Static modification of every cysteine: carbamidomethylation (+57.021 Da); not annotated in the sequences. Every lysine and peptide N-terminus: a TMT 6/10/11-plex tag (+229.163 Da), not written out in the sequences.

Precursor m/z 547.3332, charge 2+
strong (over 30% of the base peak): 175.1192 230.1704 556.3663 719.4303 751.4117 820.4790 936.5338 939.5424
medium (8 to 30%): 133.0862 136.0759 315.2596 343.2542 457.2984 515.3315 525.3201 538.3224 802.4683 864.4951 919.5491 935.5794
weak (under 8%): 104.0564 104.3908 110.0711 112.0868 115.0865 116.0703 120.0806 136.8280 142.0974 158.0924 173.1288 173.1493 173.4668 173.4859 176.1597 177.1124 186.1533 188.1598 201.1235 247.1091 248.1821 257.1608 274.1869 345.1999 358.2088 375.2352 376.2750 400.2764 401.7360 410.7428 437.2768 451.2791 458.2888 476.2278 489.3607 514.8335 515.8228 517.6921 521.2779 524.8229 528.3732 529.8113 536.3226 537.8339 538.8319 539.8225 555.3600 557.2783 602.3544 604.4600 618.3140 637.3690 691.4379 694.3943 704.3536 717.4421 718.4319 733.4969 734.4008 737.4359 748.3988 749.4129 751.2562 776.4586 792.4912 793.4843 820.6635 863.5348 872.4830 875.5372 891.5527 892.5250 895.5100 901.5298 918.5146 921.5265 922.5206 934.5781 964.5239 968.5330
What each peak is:
imm(R-NH3): 112.09
imm(Y): 136.08
y1-NH3: 158.09
internal-TV-CO: 173.13
y1: 175.12
internal-TV: 201.12
cleaved tag: 230.17
y2-NH3: 257.16
y2: 274.19
a1: 315.26
b1: 343.25
y3-NH3: 358.21
y3: 375.24
b2: 400.28
b3: 457.30
y4-NH3: 521.28
a4: 528.37
parent-H2O++: 538.32
b4: 556.37
y5: 637.37
a5: 691.44
y6: 694.39
b5: 719.43
y7: 751.41
b6-H2O: 802.47
b6: 820.48
a7: 891.55
b7-H2O: 901.53
b7: 919.55
First choice: LGGVYTVR, secure
Bond coverage: 7 of 7
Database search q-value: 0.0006
Observed mass: 1092.652 Da
Cleavage: one end was not made by the enzyme
Stretches of unproven order: none

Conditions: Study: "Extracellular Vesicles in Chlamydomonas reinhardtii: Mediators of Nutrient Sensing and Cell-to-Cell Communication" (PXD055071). Biological source: Chlamydomonas reinhardtii. Experimental condition: material: extracellular vesicles from culture medium. The proteins had been digested by trypsin. Fragment spectra were generated by HCD and measured on Orbitrap Fusion.